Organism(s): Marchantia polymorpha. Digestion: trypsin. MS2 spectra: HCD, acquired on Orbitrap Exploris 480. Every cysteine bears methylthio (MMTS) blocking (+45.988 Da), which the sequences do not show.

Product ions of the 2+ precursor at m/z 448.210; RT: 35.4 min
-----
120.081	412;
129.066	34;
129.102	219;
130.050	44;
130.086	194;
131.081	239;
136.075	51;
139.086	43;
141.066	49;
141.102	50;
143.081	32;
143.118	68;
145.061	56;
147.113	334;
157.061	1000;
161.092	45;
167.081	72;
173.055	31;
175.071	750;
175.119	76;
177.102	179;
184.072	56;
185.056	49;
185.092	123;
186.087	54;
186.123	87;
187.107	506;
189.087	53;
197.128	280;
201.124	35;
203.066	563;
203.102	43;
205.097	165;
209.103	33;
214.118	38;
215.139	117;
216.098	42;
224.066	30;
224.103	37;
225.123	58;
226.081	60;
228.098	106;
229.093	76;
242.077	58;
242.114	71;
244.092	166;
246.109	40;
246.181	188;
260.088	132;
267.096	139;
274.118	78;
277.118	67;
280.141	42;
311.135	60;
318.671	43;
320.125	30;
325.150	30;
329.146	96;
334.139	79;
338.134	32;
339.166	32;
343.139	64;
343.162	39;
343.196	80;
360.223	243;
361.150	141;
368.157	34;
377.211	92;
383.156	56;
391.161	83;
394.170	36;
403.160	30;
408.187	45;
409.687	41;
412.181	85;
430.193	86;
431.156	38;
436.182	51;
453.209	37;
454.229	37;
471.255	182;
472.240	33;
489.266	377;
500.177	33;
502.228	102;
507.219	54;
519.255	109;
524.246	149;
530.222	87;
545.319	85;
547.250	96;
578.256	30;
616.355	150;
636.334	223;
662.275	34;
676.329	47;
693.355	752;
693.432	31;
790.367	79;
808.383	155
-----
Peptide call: SDGFENVK (confidence 99%)
Chemical formula: C38H58N10O15
Theoretical neutral mass: 894.4083 Da
Intensity explained: 52%
Bonds covered: 7 of 7
Matched peaks: 147.113 y1 | 246.181 y2 | 360.223 y3 | 489.266 y4 | 636.334 y5 | 318.671 y5++ | 693.355 y6 | 808.383 y7 | 203.066 b2 | 260.088 b3 | 129.102 y1-H2O | 130.086 y1-NH3 | 343.196 y3-NH3 | 471.255 y4-H2O | 472.240 y4-NH3 | 676.329 y6-NH3 | 790.367 y7-H2O | 185.056 b2-H2O | 242.077 b3-H2O | 175.071 a2 | 145.061 int DG-CO | 173.055 int DG | 177.102 int GF-CO | 186.123 int NV-CO | 205.097 int GF | 214.118 int NV | 216.098 int EN-CO | 226.081 int EN-H2O | 244.092 int EN | 277.118 int FE | 320.125 int DGF | 325.150 int ENV-H2O | 334.139 int GFE | 343.162 int ENV | 391.161 int FEN | 120.081 immonium F